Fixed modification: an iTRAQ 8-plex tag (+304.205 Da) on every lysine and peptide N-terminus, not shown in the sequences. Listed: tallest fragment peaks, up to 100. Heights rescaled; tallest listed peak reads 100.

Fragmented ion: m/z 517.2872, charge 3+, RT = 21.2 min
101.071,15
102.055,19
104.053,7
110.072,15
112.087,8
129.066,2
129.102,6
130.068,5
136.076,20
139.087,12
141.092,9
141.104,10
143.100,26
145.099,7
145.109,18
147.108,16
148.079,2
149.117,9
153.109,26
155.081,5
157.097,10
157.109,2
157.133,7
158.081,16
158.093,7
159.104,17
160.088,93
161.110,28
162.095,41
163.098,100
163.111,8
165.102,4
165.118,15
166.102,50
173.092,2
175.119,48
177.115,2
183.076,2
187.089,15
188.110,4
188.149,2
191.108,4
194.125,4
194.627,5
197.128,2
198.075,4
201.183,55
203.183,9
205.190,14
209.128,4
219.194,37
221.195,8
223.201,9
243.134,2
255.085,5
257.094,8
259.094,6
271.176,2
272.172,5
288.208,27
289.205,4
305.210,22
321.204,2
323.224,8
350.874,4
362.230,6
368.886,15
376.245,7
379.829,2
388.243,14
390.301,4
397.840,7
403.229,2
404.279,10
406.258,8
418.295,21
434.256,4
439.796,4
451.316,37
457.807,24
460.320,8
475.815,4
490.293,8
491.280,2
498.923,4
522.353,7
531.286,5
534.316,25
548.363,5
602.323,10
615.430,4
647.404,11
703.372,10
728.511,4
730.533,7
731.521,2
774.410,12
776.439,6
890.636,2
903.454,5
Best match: TQLEATAQDLR
Confidence in the match: fairly high
Alternatives: -
Elemental formula: C58[13C]7H112N19[15N]O23
Theoretical neutral mass: 1548.8414 Da
Share of listed intensity explained: 19%
Neutral mass: 1548.840 Da
Ion assignments: 101.07 Q immonium | 102.06 E immonium | 112.09 R-NH3 immonium | 157.11 y1-H2O | 158.09 y1-NH3 | 175.12 y1 | 271.18 y2-NH3 | 288.21 y2 | 305.21 cleaved tag | 403.23 y3 | 406.26 b1 | 531.29 y4 | 534.32 b2 | 602.32 y5 | 647.40 b3 | 703.37 y6 | 774.41 y7 | 776.44 b4 | 903.45 y8

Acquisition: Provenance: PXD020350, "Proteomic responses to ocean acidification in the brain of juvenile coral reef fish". Taxon: Acanthochromis polyacanthus. The sample: material: whole brain; time: juvenile, 5 weeks old; extract: protein, tryptic peptides, SCX fractionated; mixed channels: control and elevated CO2 (short-term, long-term, inter-generational) for sensitive and tolerant parental phenotypes. The protein sample was treated with trypsin for digestion. The instrument was Q Exactive HF.